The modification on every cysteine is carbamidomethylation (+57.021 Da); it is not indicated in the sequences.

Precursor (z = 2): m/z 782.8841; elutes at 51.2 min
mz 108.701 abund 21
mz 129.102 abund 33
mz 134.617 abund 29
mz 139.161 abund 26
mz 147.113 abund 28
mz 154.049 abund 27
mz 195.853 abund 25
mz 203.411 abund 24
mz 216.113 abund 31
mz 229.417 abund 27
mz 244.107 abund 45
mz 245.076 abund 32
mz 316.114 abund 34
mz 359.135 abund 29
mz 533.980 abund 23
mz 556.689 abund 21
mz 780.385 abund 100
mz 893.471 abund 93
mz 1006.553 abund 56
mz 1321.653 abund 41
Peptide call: GWDEALLTMSKGEK
Posterior probability: 90%
Other possibilities: none
Modifications: none
Explained intensity: 70%
Organism: Homo sapiens
Neutral mass: 1563.754 Da
What each peak is: 147.113 y1 | 780.385 y7 | 893.471 y8 | 1006.553 y9 | 1321.653 y12 | 244.107 b2 | 359.135 b3 | 129.102 y1-H2O | 216.113 a2 | 245.076 internal-DE | 316.114 internal-DEA

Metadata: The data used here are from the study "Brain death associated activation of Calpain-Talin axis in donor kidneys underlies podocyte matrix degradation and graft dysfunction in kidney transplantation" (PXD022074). Organism of origin: Homo sapiens. Sample details: run type: fraction series; material: kidney cortex biopsy, pooled; fraction: gel slice 18. Digestion enzyme: trypsin. Recorded on Q Exactive HF.